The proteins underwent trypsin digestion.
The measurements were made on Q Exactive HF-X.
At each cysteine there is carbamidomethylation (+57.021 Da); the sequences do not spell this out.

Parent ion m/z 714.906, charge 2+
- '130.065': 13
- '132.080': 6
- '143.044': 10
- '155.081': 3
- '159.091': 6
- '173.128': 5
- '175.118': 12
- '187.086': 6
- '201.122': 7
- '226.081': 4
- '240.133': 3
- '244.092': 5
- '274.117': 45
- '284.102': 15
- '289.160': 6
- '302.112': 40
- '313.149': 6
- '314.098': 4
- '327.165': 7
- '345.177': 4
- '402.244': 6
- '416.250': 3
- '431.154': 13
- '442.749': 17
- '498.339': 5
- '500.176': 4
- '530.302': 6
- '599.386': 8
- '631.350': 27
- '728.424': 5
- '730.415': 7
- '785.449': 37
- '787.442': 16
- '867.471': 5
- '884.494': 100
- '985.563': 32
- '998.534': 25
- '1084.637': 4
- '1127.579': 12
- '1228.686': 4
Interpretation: LSGSVTVGETPIIR, secure, 99%
Bond coverage: 8 of 13
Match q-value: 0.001
Peak annotations: a2 at 173.13, y1 at 175.12, b2 at 201.12, b3-H2O at 240.13, b4-H2O at 327.17, b4 at 345.18, y4 at 498.34, y5 at 599.39, y6 at 728.42, y7 at 785.45, y9 at 985.56, y10 at 1084.64, y12 at 1228.69
Another precursor seems to contribute: DWENPGVTQLNR, 2+, precursor 714.85. Ions: y2 at 289.16, b2 at 302.11, y3 at 402.24, b3 at 431.15, y4 at 530.30, y5 at 631.35, y6 at 730.42, y7 at 787.44, y8 at 884.49, y9 at 998.53, y10 at 1127.58